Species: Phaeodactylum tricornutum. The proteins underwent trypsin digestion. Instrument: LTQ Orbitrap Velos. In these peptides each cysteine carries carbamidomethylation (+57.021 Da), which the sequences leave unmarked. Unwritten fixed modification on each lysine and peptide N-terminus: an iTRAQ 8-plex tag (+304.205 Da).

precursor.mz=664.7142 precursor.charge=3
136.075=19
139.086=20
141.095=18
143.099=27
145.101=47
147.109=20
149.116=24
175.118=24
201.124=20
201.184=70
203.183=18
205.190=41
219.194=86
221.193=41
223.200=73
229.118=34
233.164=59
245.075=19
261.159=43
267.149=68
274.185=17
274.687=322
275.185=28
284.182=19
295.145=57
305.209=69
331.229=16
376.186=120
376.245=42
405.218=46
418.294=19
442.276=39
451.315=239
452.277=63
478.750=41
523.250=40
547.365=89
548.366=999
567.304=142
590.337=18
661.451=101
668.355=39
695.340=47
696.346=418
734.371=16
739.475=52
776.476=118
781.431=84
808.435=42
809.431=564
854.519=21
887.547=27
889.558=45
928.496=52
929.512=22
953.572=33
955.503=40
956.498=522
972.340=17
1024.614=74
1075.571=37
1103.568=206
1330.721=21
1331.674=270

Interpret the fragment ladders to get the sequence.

Precursor m/z = 664.7142, charge = 3+, neutral mass = 1991.121 Da.

From the C-terminus, the y series, with water plus one proton (19.018) as its origin:
y1 451.315: +432.297 = K(+304.21)
y2 548.366: +97.051 = P
y3 661.451: +113.085 = L/I
y4 776.476: +115.025 = D
y5 889.558: +113.082 = L/I
MH+ - last y ion: 1102.57 = residues not identified by this step

Series: b; read from: N-terminus; start: a proton (1.007):
b1 452.277: +451.270 = F with the terminal +304.21
b2 567.304: +115.027 = D
b3 696.346: +129.042 = E
b4 809.431: +113.085 = L/I
b5 956.498: +147.067 = F
b6 1103.568: +147.070 = F
b8 1331.674: +228.106 = a gap that fits D + L/I, or E + V, or M + P (order open)
Final b -> MH+ less water: 642.44 = residues not identified by this step

The matched peptide is FDEIFFLDLPK, calculated mass 1991.123 Da. The masses do not tell L from I, so that choice is not read from the ladders.

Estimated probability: 99%
Fragment annotation:
ion	m/z
internal LD-CO	201.124
internal LD	229.118
internal IF-CO	233.164
internal DE	245.075
internal IF	261.159
y2²⁺	274.687
intact tag	305.209
y3²⁺	331.229
internal FLD	376.186
y1	451.315
b1	452.277
internal FFLD	523.250
y2	548.366
b2	567.304
y3	661.451
a3	668.355
b3	696.346
y4	776.476
a4	781.431
b4	809.431
y5	889.558
a5	928.496
b5	956.498
a6	1075.571
b6	1103.568
b8	1331.674